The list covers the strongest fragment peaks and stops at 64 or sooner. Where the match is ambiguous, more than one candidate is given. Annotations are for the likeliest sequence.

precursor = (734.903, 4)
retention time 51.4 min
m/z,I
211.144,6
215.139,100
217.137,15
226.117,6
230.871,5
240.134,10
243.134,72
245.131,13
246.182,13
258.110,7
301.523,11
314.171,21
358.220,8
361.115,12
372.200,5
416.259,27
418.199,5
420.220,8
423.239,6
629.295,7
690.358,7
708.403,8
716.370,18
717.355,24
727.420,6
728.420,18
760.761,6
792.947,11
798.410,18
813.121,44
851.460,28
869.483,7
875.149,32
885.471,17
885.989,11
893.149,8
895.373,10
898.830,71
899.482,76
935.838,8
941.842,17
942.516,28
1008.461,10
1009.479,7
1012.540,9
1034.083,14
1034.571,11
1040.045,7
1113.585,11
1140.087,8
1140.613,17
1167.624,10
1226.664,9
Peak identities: 416.259 = y3 | 885.471 = y8 | 728.420 = y13^2 | 792.947 = y14^2 | 885.989 = y16^2 | 813.121 = y23^3 | 851.460 = y24^3 | 875.149 = y25^3 | 898.830 = y26^3 | 941.842 = y27^3 | 243.134 = b2 | 314.171 = b3 | 215.139 = a2 | 258.110 = int(AAD) | 372.200 = int(GTGR)
Call: LEAADGTGRPVVSVESLTLRPVSADQLR
Estimated probability: 0.90
Lower-ranked matches: -
Chemical formula: C125H214N38O43; Explained intensity: 51%; Bond coverage: 10 of 27; Order taken from the database: G6-V12, S13-V14, S16-R20, P21-D25, Q26-R28

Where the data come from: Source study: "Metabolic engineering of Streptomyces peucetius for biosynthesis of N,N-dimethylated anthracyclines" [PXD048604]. In terms of species, the sample is from Streptomyces peucetius subsp. caesius. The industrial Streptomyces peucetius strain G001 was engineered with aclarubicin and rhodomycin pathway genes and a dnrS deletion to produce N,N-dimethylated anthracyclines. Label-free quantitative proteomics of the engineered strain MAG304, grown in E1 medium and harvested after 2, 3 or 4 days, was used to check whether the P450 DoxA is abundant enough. Digestion protease: trypsin. Acquisition details: instrument Q Exactive HF, fragmentation HCD.